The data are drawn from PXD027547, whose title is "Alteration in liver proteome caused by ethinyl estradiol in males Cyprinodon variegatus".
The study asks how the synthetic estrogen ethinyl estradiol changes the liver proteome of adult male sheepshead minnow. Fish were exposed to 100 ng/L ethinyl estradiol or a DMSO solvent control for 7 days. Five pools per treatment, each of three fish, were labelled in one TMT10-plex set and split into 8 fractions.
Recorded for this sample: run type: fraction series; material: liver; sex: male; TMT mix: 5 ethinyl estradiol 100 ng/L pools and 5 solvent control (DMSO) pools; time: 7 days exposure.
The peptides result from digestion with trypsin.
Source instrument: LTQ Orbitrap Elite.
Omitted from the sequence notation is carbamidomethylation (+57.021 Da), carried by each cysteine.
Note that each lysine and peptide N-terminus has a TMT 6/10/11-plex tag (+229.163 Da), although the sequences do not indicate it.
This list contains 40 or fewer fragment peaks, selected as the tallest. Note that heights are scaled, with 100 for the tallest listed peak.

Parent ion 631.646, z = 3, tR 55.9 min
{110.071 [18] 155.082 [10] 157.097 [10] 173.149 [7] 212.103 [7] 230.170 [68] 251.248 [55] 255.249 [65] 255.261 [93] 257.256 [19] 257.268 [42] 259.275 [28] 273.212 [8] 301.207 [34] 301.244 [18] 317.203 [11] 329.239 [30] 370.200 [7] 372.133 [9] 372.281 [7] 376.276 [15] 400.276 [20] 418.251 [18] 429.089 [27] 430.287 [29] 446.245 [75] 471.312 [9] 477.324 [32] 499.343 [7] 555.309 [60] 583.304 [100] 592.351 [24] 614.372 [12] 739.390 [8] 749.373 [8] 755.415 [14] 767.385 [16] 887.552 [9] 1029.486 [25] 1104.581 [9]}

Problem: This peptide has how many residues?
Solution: Its length is 13 residues.

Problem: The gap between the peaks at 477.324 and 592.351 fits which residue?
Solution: The separation is 115.027, consistent with aspartate (D) at residue mass 115.027.

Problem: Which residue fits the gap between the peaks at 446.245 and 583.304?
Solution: The step is 137.059; histidine (H) has residue mass 137.059 and matches it.

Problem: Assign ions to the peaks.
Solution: 376.276 [y1 +K], 477.324 [y2 +T], 592.351 [y3 +D], 755.415 [y4 +Y], 1029.486 [y7 +GGC], 317.203 [b1 +S], 446.245 [b2 +E], 583.304 [b3 +H], 767.385 [b5 +PS], 749.373 [b5-H2O], 418.251 [a2], 555.309 [a3], 739.390 [a5], 212.103 [int(PGG)], 372.133 [int(PGGC)], 110.071 [immonium H], 230.170 [cleaved tag]

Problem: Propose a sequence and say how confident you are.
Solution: SEHPSPGGCYDTK
Confidence in the match: 0.99
Other possibilities: n/a